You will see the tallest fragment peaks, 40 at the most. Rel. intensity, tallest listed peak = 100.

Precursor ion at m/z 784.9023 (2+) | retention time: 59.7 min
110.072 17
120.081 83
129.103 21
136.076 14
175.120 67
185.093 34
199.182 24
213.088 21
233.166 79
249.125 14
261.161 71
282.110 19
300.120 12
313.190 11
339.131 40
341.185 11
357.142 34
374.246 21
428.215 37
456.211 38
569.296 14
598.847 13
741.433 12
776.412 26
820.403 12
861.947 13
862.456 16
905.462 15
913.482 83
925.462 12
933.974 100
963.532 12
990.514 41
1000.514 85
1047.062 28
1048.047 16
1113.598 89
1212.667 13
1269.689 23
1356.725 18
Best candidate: DPSGVLSPYTYTLR
Match confidence: 0.99
Runners-up: -
Theoretical neutral mass: 1567.7882 Da; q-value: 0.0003
Fragment matches:
110.072 17 ?
120.081 83 ?
129.103 21 ?
136.076 14 Imm-Y
175.120 67 y1
185.093 34 a2
199.182 24 ?
213.088 21 b2
233.166 79 ?
249.125 14 ?
261.161 71 ?
282.110 19 b3-18
300.120 12 b3
313.190 11 ?
339.131 40 b4-18
341.185 11 int(PSGV)
357.142 34 b4
374.246 21 ?
428.215 37 a5
456.211 38 b5
569.296 14 b6
598.847 13 ?
741.433 12 ?
776.412 26 ?
820.403 12 ?
861.947 13 ?
862.456 16 ?
905.462 15 ?
913.482 83 y7
925.462 12 ?
933.974 100 ?
963.532 12 ?
990.514 41 ?
1000.514 85 y8
1047.062 28 ?
1048.047 16 ?
1113.598 89 y9
1212.667 13 y10
1269.689 23 y11
1356.725 18 y12

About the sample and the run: The digestion used trypsin. The method of fragmentation was HCD.